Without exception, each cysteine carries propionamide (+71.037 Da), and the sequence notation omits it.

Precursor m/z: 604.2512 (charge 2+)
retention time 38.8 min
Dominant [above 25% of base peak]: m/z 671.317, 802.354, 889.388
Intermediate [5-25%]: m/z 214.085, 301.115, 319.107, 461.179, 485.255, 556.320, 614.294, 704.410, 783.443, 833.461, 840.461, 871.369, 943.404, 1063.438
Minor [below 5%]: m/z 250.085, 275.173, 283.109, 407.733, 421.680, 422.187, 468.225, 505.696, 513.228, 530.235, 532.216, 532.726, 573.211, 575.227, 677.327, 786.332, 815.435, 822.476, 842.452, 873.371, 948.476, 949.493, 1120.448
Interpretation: SGCSMGEYFR [high, 99%]
Modified residues: only the fixed ones
Calculated mass: 1206.4798 Da
Matched intensity: 69%
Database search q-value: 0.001
Measured neutral mass: 1206.488 Da
Termini: one end was not made by the enzyme
Stretches of unproven order: Y8-R10
Explained peaks: b3 at 319.11 | y3-17 at 468.23 | y3 at 485.26 | y8^2 at 532.22 | y4 at 614.29 | y5 at 671.32 | y6 at 802.35 | y7-18 at 871.37 | y7 at 889.39 | y8 at 1063.44 | y9 at 1120.45

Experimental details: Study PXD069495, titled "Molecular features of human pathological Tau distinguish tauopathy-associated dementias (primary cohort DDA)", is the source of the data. This one is from Homo sapiens. The sample: material: cerebral cortex; clinical group: Alzheimer disease; extract: sarkosyl-insoluble fraction. Peptides were generated by digestion with trypsin. Instrument: timsTOF Pro.